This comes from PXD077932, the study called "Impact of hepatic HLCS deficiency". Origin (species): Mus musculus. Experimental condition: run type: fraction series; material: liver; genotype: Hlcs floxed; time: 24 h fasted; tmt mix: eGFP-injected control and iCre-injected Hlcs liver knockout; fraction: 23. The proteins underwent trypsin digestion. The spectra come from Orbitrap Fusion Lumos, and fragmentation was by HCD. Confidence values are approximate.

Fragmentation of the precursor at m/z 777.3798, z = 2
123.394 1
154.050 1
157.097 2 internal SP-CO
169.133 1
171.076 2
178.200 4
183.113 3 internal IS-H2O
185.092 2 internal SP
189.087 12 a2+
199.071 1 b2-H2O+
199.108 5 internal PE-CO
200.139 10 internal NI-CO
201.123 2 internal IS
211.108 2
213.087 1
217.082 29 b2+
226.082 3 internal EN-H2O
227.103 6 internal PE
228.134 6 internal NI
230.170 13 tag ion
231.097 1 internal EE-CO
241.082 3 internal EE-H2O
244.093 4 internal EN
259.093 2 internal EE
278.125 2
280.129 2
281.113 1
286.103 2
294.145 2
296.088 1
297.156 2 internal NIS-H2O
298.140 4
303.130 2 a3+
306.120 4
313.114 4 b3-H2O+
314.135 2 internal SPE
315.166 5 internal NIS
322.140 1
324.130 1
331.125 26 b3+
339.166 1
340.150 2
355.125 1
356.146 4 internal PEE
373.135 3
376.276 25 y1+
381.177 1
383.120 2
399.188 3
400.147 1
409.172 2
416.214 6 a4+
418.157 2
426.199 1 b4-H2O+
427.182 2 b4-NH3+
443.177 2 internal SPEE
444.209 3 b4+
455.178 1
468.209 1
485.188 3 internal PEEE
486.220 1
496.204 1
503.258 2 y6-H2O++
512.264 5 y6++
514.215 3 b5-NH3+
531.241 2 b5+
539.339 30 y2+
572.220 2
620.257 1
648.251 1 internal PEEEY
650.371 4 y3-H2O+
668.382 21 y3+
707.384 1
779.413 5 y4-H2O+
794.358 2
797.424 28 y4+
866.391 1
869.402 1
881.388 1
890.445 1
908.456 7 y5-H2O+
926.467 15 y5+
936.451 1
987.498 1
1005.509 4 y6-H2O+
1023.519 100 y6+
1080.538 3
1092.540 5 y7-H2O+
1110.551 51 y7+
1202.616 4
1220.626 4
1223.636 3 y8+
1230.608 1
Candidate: SENISPEEEYK[TMT6plex]
ID confidence: 99%
Alternatives: -
Modifications: a TMT 6/10/11-plex tag on K11 | Monoisotopic mass: 1552.7460 Da | Cleavages seen: 9 of 10 | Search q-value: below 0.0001 | Source protein: Nck-associated protein 1 (Nckap1, P28660) | Taxon: Mus musculus | Measured neutral mass: 1552.745 Da